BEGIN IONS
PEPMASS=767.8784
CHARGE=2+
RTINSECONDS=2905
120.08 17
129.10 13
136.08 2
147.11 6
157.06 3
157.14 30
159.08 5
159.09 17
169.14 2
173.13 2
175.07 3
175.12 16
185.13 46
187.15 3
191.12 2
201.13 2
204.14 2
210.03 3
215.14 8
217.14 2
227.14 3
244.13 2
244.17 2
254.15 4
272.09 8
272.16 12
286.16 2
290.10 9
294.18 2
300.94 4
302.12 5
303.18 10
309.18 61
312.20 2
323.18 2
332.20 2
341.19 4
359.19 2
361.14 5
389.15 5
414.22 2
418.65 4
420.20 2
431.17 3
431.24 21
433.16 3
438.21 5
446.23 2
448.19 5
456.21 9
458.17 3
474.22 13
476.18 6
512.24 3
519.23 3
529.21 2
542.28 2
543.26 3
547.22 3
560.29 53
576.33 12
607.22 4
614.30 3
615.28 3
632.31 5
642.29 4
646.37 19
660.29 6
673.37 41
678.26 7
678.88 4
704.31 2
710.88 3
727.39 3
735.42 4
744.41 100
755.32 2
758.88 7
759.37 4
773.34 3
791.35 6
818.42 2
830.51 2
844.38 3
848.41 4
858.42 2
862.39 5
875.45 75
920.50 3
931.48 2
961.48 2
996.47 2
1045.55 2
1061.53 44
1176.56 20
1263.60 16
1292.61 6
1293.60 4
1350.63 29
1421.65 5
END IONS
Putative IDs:
1) LASSDWMAIEQQR - 0.99
Modifications: none | Calculated monoisotopic mass: 1533.7246 Da | Bond coverage: 12 of 12 | Observed mass: 1533.742 Da
Assigned peaks: int(SS-18) at 157.06; a2 at 157.14; int(AS) at 159.08; imm. W at 159.09; int(SS) at 175.07; y1 at 175.12; b2 at 185.13; a3 at 244.17; b3-18 at 254.15; int(SSD-18) at 272.09; b3 at 272.16; y2-17 at 286.16; int(SSD) at 290.10; int(DW) at 302.12; y2 at 303.18; b4-18 at 341.19; b4 at 359.19; int(ASSD) at 361.14; y3-17 at 414.22; y3 at 431.24; int(DWM) at 433.16; b5-18 at 456.21; b5 at 474.22; int(SSDW) at 476.18; y4-18 at 542.28; y4-17 at 543.26; y4 at 560.29; b6-18 at 642.29; y5 at 673.37; y6-17 at 727.39; y6 at 744.41; b7-18 at 773.34; b7 at 791.35; b8-18 at 844.38; y7-17 at 858.42; b8 at 862.39; y7 at 875.45; y8 at 1061.53; y9 at 1176.56; y10 at 1263.60; y11 at 1350.63; y12 at 1421.65

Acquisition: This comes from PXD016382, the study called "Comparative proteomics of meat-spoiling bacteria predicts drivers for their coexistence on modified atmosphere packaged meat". Sample details: material: bacterial cells; medium: meat simulation medium; time: exponential growth phase. enzyme=trypsin. Spectra from Q Exactive HF-X, fragmentation method HCD.